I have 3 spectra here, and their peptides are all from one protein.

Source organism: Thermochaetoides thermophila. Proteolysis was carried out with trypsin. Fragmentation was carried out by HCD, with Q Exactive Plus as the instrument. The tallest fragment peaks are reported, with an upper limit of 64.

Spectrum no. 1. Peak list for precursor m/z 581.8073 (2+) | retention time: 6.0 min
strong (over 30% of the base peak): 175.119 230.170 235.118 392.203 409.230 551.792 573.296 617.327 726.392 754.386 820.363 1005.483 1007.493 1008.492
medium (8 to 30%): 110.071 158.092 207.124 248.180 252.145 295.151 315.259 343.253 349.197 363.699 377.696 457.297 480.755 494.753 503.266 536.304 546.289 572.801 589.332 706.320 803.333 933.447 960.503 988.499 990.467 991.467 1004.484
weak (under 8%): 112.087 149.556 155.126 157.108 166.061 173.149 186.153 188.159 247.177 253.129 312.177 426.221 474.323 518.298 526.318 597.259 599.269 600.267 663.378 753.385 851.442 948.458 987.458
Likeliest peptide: (tmt)-LNC(cam)HPHR (99%)
Assigned peaks:
ion	m/z
H immonium	110.071
R-NH3 immonium	112.087
y_1-H2O	157.108
y_1-NH3	158.092
y_1	175.119
internal HP-CO	207.124
tag ion	230.170
internal HP	235.118
y_2-NH3	295.151
y_2	312.177
a_1	315.259
b_1	343.253
b_4++	377.696
y_3-NH3	392.203
y_3	409.230
b_5++	426.221
b_2	457.297
b_6++	494.753
y_4	546.289
precursor-H2O++	572.801
precursor-NH3++	573.296
a_3	589.332
b_3	617.327
y_5	706.320
a_4	726.392
b_4	754.386
y_6-NH3	803.333
y_6	820.363
b_5	851.442
a_6	960.503
b_6	988.499

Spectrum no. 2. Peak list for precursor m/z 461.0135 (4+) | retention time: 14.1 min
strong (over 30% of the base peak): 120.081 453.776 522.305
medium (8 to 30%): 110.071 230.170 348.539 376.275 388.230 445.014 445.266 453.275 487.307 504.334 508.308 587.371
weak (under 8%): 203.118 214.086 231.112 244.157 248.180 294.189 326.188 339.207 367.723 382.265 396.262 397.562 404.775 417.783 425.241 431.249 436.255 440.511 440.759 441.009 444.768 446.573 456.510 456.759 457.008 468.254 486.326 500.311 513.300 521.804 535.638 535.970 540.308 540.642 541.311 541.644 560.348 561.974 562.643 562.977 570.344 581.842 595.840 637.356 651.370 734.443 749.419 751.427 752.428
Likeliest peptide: (tmt)-GK(tmt)FDHFM(ox)QK(tmt) (99%)
Assigned peaks:
ion	m/z
H immonium	110.071
F immonium	120.081
tag ion	230.170
y_2-NH3++	244.157
y_3-CH4SO++	294.189
y_3++	326.188
b_5+++	348.539
y_1	376.275
b_3++	396.262
b_6+++	397.562
y_5-CH4SO++	436.255
b_4-H2O++	444.768
precursor-CH4SO++++	445.014
b_4-NH3++	445.266
b_7+++	446.573
b_4++	453.776
precursor-H2O++++	456.510
precursor-NH3++++	456.759
precursor-NH3++++ isotope	457.008
y_5++	468.254
y_2-H2O	486.326
y_2-NH3	487.307
y_2	504.334
b_5-H2O++	513.300
b_5++	522.305
y_3-CH4SO	587.371
b_6++	595.840
y_3	651.370
y_4-CH4SO	734.443

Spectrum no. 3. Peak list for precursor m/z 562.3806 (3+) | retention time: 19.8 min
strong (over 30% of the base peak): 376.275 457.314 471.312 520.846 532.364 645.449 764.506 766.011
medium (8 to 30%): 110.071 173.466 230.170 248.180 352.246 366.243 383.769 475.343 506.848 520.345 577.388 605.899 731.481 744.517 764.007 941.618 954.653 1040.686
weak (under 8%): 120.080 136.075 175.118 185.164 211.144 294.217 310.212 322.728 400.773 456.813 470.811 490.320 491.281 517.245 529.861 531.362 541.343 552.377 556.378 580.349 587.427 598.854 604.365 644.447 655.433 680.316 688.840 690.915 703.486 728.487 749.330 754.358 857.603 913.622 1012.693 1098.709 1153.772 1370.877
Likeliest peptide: (tmt)-K(tmt)GSPLVIGVK(tmt) (99%)
Assigned peaks:
ion	m/z
internal PL	211.144
tag ion	230.170
b_1++	294.217
internal PLV	310.212
b_2++	322.728
b_3++	366.243
y_1	376.275
b_5++	471.312
y_2	475.343
b_6++	520.846
y_3	532.364
y_9-NH3++	541.343
precursor-H2O+++	556.378
b_7++	577.388
b_1	587.427
b_8++	605.899
b_2	644.447
y_4	645.449
b_9++	655.433
a_3	703.486
b_3	731.481
y_5	744.517
y_6	857.603
a_5	913.622
b_5	941.618
y_7	954.653
a_6	1012.693
b_6	1040.686
y_9	1098.709
b_7	1153.772

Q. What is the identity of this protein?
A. glutamine--fructose-6-phosphate transaminase (isomerizing) (CTHT_0003740, G0RZP9, Chaetomium thermophilum).

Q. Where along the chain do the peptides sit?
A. LNCHPHR (146-152), KGSPLVIGVK (242-251), GKFDHFMQK (389-397).

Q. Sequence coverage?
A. The protein has 752 residues and they cover 26 of them (3%).